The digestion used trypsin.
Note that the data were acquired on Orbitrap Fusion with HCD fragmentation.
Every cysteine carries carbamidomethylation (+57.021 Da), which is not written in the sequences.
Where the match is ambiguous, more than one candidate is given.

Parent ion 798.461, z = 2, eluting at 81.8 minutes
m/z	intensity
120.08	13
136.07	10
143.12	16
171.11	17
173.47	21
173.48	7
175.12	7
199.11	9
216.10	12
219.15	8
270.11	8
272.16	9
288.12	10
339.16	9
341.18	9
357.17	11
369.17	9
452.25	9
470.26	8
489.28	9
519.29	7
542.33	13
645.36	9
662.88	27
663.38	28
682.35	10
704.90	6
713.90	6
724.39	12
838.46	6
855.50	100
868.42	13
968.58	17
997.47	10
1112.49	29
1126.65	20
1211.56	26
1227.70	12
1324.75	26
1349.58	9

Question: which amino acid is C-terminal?
Arginine, R.

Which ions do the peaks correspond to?
  175.12 y1+ +R
  489.28 y5+
  645.36 y7+ +GV
  855.50 y9+ +PL
  968.58 y10+ +L
  1126.65 y12+ +GT
  1227.70 y13+ +T
  1324.75 y14+ +P
  662.88 y14++
  171.11 b2+ +GL
  272.16 b3+ +T
  470.26 b5+ +PT
  838.46 b9+
  452.25 b5-H2O+
  143.12 a2+
  199.11 internal TP
  357.17 internal TPTG
  663.38 y14++ 13C

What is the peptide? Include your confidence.
1. GLTPTGTLPLGVLSGGR, very strong
Likely co-fragmented peptide: EGTVVDEWYSLSGR/2 at m/z 799.38, with b3+ 288.12, y5+ 519.29, y6+ 682.35, y7+ 868.42, y8+ 997.47, y9+ 1112.49, y10+ 1211.56